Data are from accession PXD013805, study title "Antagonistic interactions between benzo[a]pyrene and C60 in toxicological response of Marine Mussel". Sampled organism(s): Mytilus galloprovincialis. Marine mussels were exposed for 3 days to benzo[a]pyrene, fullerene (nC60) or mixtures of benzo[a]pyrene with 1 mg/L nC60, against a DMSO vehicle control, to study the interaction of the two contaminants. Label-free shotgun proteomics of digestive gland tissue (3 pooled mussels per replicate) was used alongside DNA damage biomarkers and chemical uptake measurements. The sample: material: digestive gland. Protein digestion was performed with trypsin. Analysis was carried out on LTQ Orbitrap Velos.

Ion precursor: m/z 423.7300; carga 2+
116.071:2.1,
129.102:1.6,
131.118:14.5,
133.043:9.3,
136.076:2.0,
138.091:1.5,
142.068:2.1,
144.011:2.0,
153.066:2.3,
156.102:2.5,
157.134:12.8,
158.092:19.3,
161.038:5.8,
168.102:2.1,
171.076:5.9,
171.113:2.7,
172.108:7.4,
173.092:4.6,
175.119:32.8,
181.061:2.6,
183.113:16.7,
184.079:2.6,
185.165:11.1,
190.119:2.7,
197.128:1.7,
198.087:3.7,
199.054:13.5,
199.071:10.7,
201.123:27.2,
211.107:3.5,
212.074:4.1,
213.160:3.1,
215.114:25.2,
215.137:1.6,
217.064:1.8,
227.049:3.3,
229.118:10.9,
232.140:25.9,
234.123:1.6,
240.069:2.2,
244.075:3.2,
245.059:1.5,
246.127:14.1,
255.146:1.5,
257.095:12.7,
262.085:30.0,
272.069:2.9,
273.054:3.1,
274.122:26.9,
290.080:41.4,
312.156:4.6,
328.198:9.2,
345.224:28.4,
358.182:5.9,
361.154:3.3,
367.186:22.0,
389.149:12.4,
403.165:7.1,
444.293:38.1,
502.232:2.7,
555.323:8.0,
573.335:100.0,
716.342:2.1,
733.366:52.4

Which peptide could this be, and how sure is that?
- LC[+57.0215]EVIGR (prob. 99%)

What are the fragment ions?
573.335 = y5; 733.366 = y6; 290.080 = C[+57.0215]E internal; 444.293 = y4; 175.119 = y1; 262.085 = C[+57.0215]E-CO internal; 345.224 = y3; 201.123 = EV-CO internal; 274.122 = b2; 232.140 = y2; 215.114 = y2-NH3; 367.186 = y6^2; 158.092 = y1-NH3; 246.127 = a2; 389.149 = C[+57.0215]EV internal; 185.165 = VI-CO internal; 229.118 = EV internal; 133.043 = Imm-C(cam); 328.198 = y3-NH3; 555.323 = y5-H2O; 403.165 = b3; 358.182 = y6-H2O^2; 211.107 = EV-H2O internal; 213.160 = VI internal; 272.069 = C[+57.0215]E-H2O internal; 171.113 = IG internal; 502.232 = b4; 716.342 = y6-NH3